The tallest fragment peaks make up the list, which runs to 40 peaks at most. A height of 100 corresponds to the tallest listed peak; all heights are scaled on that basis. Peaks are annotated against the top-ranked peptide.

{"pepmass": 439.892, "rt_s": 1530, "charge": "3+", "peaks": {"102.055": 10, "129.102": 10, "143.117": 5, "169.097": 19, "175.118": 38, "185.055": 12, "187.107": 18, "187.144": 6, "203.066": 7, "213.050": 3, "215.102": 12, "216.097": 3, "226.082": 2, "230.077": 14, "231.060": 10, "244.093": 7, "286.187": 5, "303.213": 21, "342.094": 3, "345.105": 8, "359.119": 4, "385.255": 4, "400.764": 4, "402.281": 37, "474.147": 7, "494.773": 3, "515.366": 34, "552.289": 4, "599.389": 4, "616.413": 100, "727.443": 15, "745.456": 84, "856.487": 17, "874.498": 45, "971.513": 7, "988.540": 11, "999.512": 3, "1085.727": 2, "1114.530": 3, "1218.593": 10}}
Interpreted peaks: 175.118: y1, 303.213: y2, 402.281: y3, 515.366: y4, 616.413: y5, 745.456: y6, 874.498: y7, 988.540: y8, 494.773: y8++, 552.289: y9++, 1218.593: y10, 215.102: b2, 286.187: y2-NH3, 385.255: y3-NH3, 599.389: y5-NH3, 727.443: y6-H2O, 856.487: y7-H2O, 971.513: y8-NH3, 187.107: a2, 203.066: internal DD-CO, 216.097: internal NE-CO, 226.082: internal NE-H2O, 230.077: internal DN, 231.060: internal DD, 244.093: internal NE, 345.105: internal DDN, 359.119: internal DNE, 474.147: internal DDNE, 102.055: imm(E)
Peptide call: VDDNEETIVKR
Match confidence: 99%
Molecular formula: C54H92N16O22; Theoretical neutral mass: 1316.6572 Da; Explained intensity: 89%; Bonds covered: 10 of 10; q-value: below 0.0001; Observed mass: 1316.654 Da; Order taken from the database: none

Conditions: This one is from Schistosoma mansoni. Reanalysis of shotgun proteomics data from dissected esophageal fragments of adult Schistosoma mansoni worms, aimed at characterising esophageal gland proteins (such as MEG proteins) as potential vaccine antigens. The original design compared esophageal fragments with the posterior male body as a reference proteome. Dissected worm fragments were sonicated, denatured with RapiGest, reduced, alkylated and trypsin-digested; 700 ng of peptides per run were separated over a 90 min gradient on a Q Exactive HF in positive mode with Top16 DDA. The digestion used trypsin. MS used: Q Exactive HF.